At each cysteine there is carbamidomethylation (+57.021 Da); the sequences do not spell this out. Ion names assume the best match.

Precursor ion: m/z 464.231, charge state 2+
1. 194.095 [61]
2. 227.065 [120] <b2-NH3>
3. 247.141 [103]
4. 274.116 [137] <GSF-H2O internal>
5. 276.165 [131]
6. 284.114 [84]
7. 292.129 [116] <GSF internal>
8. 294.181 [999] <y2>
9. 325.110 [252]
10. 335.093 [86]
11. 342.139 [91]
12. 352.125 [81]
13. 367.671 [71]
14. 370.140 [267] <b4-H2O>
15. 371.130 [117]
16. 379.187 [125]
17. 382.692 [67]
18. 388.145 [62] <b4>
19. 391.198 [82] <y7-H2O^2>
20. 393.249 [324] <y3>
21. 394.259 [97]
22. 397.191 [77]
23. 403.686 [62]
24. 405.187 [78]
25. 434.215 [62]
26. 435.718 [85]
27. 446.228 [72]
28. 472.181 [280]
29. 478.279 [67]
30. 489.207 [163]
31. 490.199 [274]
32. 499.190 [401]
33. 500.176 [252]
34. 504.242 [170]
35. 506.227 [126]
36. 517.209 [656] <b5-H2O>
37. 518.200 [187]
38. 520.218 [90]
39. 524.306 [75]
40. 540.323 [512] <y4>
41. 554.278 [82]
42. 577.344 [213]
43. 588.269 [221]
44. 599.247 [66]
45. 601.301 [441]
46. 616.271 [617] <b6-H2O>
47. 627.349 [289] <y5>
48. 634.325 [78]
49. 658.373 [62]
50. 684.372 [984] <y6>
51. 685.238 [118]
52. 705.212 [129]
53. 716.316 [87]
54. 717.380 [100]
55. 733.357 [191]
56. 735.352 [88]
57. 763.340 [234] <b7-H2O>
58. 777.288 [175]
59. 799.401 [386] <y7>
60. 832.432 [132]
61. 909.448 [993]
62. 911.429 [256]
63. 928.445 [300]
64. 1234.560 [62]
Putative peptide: QDGSFVFK
Chance of being right: 99%
Modified residues: none | Formula: C43H62N10O13 | Monoisotopic mass: 926.4498 Da | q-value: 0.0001 | From protein: Beta-ketoacyl-[acyl-carrier-protein] synthase III (fabH, A0A1M5MY96) | Neutral mass: 926.447 Da | Order taken from the database: F7-K8

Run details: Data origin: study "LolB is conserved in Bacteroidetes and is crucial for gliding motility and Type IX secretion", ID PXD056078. Biological source: Flavobacterium johnsoniae. Digestion of the proteins employed trypsin. The instrument was timsTOF Pro.